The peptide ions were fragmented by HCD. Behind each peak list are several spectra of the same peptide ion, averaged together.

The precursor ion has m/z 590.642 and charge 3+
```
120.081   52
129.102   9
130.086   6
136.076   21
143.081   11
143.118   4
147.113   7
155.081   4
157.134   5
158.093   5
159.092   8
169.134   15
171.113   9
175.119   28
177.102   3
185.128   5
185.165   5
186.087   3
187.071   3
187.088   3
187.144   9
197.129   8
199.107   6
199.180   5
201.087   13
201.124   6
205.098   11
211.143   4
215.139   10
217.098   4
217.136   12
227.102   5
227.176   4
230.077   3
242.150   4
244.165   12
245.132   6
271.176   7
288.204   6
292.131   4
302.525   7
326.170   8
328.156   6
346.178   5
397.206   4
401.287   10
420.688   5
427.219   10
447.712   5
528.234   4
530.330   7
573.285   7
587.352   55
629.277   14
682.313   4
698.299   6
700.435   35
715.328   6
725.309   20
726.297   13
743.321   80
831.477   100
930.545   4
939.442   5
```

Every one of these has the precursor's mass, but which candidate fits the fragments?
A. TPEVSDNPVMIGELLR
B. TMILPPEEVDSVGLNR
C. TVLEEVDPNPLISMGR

Select A (TPEVSDNPVMIGELLR). How many b and y ions does each candidate match? 13 for A, 2 for B and 2 for C.

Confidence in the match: very strong
Fragment assignments: 158.09 (y1-NH3); 169.13 (int. PV-CO); 171.11 (a2); 175.12 (y1); 187.07 (int. GE); 197.13 (int. PV); 199.11 (b2); 199.18 (int. LL-CO); 217.14 (int. MI-CO); 227.10 (int. PE); 227.18 (int. LL); 230.08 (int. DN); 245.13 (int. MI); 271.18 (y2-NH3); 288.20 (y2); 326.17 (int. PEV); 401.29 (y3); 427.22 (b4); 528.23 (int. PEVSD); 530.33 (y4); 587.35 (y5); 629.28 (b6); 700.44 (y6); 715.33 (a7); 725.31 (b7-H2O); 726.30 (b7-NH3); 743.32 (b7); 831.48 (y7); 930.55 (y8); 939.44 (b9)